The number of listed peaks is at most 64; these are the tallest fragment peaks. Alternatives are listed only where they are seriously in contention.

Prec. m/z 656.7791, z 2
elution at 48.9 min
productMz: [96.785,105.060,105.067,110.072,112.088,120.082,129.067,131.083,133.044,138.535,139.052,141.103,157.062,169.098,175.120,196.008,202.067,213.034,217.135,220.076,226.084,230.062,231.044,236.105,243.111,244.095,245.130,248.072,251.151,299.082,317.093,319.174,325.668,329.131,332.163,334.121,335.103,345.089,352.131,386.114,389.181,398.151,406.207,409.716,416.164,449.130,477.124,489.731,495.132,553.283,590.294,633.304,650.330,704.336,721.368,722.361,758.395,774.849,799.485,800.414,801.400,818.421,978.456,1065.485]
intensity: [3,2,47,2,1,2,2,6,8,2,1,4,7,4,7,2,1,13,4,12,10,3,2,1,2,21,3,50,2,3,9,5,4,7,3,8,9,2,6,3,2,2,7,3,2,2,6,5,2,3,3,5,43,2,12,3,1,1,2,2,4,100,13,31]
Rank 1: SC(+57.02)SC(+57.02)PAPFSGSR
Assignment confidence: secure
Molecular formula: C52H81N17O19S2
Monoisotopic mass: 1311.5336 Da
Cleavages seen: 8 of 11
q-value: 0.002
Protein match: Factor VII-activating protease (Habp2, Q8K0D2)
Taxon: Mus musculus
Cleavage: one end was not made by the enzyme
Order not shown by the fragments: S1-C2, P7-F8, G10-S11
Labelled peaks:
112.088,imm. R-NH3
120.082,imm. F
133.044,imm. C(cam)
141.103,internal PA-CO
169.098,internal PA
175.120,y1
217.135,internal PF-CO
220.076,a2
230.062,b2-H2O
245.130,internal PF
248.072,b2
317.093,b3-H2O
319.174,y3
325.668,y6++
329.131,internal C(+57.02)PA
332.163,internal PFS
335.103,b3
389.181,y4-NH3
406.207,y4
409.716,y8++
416.164,internal SC(+57.02)PA
477.124,b4-H2O
489.731,y9++
495.132,b4
633.304,y6-NH3
650.330,y6
704.336,y7-NH3
721.368,y7
800.414,y8-H2O
801.400,y8-NH3
818.421,y8
978.456,y9
1065.485,y10

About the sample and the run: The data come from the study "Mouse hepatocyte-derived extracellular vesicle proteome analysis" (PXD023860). Source organism: Mus musculus. The protein sample was treated with trypsin for digestion. For these measurements the instrument was Q Exactive.